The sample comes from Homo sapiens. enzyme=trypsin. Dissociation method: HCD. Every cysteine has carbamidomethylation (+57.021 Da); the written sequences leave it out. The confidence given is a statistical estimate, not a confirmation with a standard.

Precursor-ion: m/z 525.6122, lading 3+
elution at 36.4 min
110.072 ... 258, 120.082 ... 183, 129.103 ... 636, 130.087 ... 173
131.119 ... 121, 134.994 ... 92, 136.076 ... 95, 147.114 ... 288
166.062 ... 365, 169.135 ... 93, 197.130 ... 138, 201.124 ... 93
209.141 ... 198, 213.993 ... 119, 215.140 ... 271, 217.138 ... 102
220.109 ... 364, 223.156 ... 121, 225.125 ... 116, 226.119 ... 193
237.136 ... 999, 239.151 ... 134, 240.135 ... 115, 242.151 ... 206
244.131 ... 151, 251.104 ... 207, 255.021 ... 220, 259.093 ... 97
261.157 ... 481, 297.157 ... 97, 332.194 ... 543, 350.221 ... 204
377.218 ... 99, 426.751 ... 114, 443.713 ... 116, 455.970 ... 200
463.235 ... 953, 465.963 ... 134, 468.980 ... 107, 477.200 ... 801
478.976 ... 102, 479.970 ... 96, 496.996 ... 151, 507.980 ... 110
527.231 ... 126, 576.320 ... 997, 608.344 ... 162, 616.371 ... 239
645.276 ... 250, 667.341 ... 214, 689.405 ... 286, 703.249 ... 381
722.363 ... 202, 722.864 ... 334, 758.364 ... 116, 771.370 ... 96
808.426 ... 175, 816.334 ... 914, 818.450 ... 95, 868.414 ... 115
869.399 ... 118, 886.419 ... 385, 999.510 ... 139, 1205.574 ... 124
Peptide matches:
1) IQKEEEEILMANK	secure
Modified residues: none
Stretches of unproven order: I1-Q2
Ions assigned:
576.320 y5
463.235 y4
129.103 y1-H2O
332.194 y3
261.157 y2
886.419 b7
722.864 y12-NH3++
147.114 y1
689.405 y6
667.341 y11++
242.151 b2
722.363 y12-H2O++
130.087 y1-NH3
244.131 y2-NH3
999.510 b8
1205.574 y10
869.399 b7-NH3
225.125 b2-NH3
443.713 b7++
868.414 b7-H2O
818.450 y7